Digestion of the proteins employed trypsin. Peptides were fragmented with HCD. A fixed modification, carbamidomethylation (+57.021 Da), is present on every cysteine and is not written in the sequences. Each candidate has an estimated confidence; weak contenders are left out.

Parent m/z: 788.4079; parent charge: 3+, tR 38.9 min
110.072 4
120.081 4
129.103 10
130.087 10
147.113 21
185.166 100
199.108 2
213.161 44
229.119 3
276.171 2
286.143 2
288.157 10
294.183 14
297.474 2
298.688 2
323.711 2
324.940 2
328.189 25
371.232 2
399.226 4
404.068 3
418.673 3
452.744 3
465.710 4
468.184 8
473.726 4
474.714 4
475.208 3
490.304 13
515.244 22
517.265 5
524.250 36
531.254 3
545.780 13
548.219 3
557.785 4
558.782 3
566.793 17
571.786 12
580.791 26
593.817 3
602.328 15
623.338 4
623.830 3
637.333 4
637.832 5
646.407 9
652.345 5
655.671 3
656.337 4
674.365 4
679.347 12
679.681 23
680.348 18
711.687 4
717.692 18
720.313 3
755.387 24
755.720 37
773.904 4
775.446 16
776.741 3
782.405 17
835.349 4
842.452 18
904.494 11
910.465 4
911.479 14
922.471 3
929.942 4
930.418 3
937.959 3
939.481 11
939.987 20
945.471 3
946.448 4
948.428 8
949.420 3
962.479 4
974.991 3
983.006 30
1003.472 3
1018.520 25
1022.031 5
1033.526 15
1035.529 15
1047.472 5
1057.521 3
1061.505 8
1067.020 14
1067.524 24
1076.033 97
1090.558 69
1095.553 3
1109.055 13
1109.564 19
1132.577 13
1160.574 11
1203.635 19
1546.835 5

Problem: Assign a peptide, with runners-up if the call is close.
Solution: VLDASGHHETLIGEEQ[+0.9840]RPVFK (99%)

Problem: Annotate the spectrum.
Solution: 147.113 [y1]; 294.183 [y2]; 490.304 [y4]; 646.407 [y5]; 323.711 [y5 2+]; 775.446 [y6]; 904.494 [y7]; 452.744 [y7 2+]; 1033.526 [y8]; 517.265 [y8 2+]; 1090.558 [y9]; 545.780 [y9 2+]; 1203.635 [y10]; 602.328 [y10 2+]; 1546.835 [y13]; 773.904 [y13 2+]; 842.452 [y14 2+]; 939.481 [y16 2+]; 983.006 [y17 2+]; 1018.520 [y18 2+]; 679.347 [y18 3+]; 1076.033 [y19 2+]; 717.692 [y19 3+]; 1132.577 [y20 2+]; 755.387 [y20 3+]; 213.161 [b2]; 328.189 [b3]; 399.226 [b4]; 680.348 [b7]; 946.448 [b9]; 473.726 [b9 2+]; 1047.472 [b10]; 524.250 [b10 2+]; 1160.574 [b11]; 580.791 [b11 2+]; 637.333 [b12 2+]; 1035.529 [b19 2+]; 1109.055 [b20 2+]; 129.103 [y1-H2O]; 130.087 [y1-NH3]; 276.171 [y2-H2O]; 593.817 [y10-NH3 2+]; 1067.020 [y19-H2O 2+]; 1067.524 [y19-NH3 2+]; 515.244 [b10-H2O 2+]; 571.786 [b11-H2O 2+]; 185.166 [a2]; 371.232 [a4]; 652.345 [a7]; 782.405 [p-H2O 3+]; 229.119 [int(LD)]; 110.072 [immonium H]; 120.081 [immonium F]; 637.832 [b12 2+ isotope]; 679.681 [y18 3+ isotope]; 755.720 [y20 3+ isotope]; 939.987 [y16 2+ isotope]; 1109.564 [b20 2+ isotope]